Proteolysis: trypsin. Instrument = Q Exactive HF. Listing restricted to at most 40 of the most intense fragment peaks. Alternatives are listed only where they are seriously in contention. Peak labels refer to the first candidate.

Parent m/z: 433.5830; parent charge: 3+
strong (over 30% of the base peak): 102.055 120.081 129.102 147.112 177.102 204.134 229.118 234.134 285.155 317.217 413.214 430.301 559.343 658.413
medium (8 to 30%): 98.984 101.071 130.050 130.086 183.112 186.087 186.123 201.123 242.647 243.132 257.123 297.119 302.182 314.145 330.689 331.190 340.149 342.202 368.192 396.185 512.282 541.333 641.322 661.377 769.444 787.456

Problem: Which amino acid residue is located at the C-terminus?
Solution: Lysine, i.e. K.

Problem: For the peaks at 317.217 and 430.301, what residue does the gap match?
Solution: Here the gap is 113.084, a match for leucine or isoleucine (L/I) with its residue mass of 113.084.

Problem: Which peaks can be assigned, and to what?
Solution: 147.112 = y1, 204.134 = y2, 317.217 = y3, 430.301 = y4, 559.343 = y5, 658.413 = y6, 787.456 = y7, 285.155 = b3, 413.214 = b4, 512.282 = b5, 641.322 = b6, 130.086 = y1-17, 186.123 = y2-18, 541.333 = y5-18, 769.444 = y7-18, 396.185 = b4-17, 129.102 = a2, 186.087 = int(GQ), 201.123 = int(VE-28), 229.118 = int(VE), 243.132 = int(EL), 257.123 = int(QQ), 314.145 = int(GQQ), 342.202 = int(VEL), 101.071 = Imm-Q, 102.055 = Imm-E

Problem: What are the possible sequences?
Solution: VGQQVEVELLGK
Match confidence: confident, 99%
Other candidates: -

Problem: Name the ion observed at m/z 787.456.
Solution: You are looking at y7 at m/z 787.456, which corresponds to the last 7 residues (EVELLGK), charge 1+.

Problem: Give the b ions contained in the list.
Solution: b3, b4, b5 and b6.

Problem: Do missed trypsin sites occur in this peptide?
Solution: No missed cleavages.